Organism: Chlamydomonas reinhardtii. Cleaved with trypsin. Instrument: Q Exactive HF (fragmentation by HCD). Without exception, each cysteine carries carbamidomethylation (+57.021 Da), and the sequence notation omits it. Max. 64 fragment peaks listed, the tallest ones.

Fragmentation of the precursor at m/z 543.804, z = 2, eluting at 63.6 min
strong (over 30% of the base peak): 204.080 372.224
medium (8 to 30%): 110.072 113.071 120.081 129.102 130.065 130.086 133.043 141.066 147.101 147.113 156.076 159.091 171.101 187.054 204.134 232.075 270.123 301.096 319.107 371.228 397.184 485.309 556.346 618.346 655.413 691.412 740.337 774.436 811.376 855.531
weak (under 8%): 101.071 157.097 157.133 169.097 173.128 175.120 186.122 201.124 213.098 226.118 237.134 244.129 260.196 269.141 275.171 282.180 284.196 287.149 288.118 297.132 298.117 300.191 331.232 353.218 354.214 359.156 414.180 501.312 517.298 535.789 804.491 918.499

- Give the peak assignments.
  y1 = 147.11, y2 = 204.13, y3 = 275.17, y4 = 372.22, y5 = 485.31, y6 = 556.35, y7 = 655.41, y9 = 855.53, b2 = 232.08, b3 = 319.11, y1-18 = 129.10, y1-17 = 130.09, y2-18 = 186.12, y4-18 = 354.21, b3-18 = 301.10, b4-18 = 414.18, a1 = 133.04, a2 = 204.08, PA internal = 169.10, SL-28 internal = 173.13, SL internal = 201.12, PAG internal = 226.12, ALP internal = 282.18, LVA internal = 284.20, SLV internal = 300.19, ALPA internal = 353.22, ASLV internal = 371.23

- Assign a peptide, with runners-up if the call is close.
  1. CASLVALPAGK	0.99

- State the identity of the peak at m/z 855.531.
  The signal at m/z 855.531 corresponds to y9, namely the last 9 residues (SLVALPAGK), charge 1+.